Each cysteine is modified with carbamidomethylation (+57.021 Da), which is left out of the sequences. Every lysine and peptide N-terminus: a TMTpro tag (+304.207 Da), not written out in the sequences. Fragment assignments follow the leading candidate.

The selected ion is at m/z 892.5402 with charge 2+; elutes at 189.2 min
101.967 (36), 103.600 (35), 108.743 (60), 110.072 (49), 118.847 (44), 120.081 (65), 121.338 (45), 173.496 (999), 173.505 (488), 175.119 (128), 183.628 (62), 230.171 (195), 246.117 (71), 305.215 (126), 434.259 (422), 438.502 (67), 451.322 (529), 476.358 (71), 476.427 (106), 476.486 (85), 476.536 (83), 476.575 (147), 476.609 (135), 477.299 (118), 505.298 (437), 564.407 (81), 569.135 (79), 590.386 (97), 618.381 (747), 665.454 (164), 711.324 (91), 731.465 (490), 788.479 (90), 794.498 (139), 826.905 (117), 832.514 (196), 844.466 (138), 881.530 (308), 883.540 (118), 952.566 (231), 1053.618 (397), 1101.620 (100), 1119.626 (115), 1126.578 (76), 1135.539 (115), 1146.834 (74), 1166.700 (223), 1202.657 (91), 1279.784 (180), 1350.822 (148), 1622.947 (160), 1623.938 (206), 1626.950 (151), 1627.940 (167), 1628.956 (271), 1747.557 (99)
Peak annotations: 451.322 is y1 +K, 564.407 is y2 +L, 665.454 is y3 +T, 794.498 is y4 +E, 881.530 is y5 +S, 952.566 is y6 +A, 1053.618 is y7 +T, 1166.700 is y8 +I, 1279.784 is y9 +L, 1350.822 is y10 +A, 434.259 is b1 +E, 505.298 is b2 +A, 618.381 is b3 +L, 731.465 is b4 +I, 832.514 is b5 +T, 1119.626 is b8 +ASE, 1101.620 is b8-18, 1202.657 is b9-18, 477.299 is a2, 590.386 is a3, 883.540 is precursor-18^2, 305.215 is cleaved tag
Potential peptides:
#1 EALITASETLK, confident, 99%
Modifications: only the fixed ones
Molecular formula: C67[13C]14H140N14[15N]4O25
Monoisotopic mass: 1783.0588 Da
Precursor mass error: +3.9 ppm
Intensity explained: 53%
Bonds covered: 10 of 10
Source protein: Structural maintenance of chromosomes protein 4 (Smc4, Q8CG47)
Residues: 523-533
Taxon: Mus musculus
Precursor neutral mass: 1783.066 Da

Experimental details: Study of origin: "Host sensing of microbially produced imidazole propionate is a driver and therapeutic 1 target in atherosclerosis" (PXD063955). Sample source (organism): Mus musculus. Proteolysis was carried out with trypsin. Setup: Orbitrap Fusion, HCD.